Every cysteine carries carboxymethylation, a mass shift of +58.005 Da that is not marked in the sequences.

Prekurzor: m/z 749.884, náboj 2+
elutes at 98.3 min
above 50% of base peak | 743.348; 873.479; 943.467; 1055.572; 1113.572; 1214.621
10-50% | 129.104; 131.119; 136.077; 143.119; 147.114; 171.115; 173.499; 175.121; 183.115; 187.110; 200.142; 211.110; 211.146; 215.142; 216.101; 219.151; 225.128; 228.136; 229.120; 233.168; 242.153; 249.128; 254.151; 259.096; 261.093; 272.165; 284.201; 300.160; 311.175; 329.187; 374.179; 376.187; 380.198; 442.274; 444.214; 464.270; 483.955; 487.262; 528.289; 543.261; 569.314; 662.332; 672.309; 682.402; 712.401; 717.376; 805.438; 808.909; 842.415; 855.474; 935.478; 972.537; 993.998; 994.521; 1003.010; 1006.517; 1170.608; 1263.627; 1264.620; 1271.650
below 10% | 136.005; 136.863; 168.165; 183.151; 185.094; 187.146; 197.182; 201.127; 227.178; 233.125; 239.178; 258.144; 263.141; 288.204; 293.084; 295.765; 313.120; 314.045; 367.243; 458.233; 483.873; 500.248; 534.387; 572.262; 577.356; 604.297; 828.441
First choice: LNTDPM[Dioxidation]LLQFFK, 85%; alternatively another sequence or form, 15%
Modified residues: dioxidation on M6; Elemental formula: C69H107N15O20S; Share of listed intensity explained: 20%; Cleavages seen: 6 of 11; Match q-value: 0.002; Taxon: Sus scrofa; Precursor neutral mass: 1497.753 Da
Peaks accounted for:
147.114 → y1 +K
569.314 → y4 +QFF
682.402 → y5 +L
1055.572 → y8 +PM[Dioxidation]L
528.289 → y8 2+
1170.608 → y9 +D
1271.650 → y10 +T
228.136 → b2 +LN
329.187 → b3 +T
444.214 → b4 +D
129.104 → y1-H2O
211.110 → b2-NH3
311.175 → b3-H2O
200.142 → a2

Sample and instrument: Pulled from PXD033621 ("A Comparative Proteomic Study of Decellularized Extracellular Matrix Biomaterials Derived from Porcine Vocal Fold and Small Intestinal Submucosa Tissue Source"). Sampled organism(s): Sus scrofa. Sample details: material: small intestinal submucosa; treatment: decellularized (commercial). The peptides come from proteins digested with trypsin. Acquired on Orbitrap Fusion.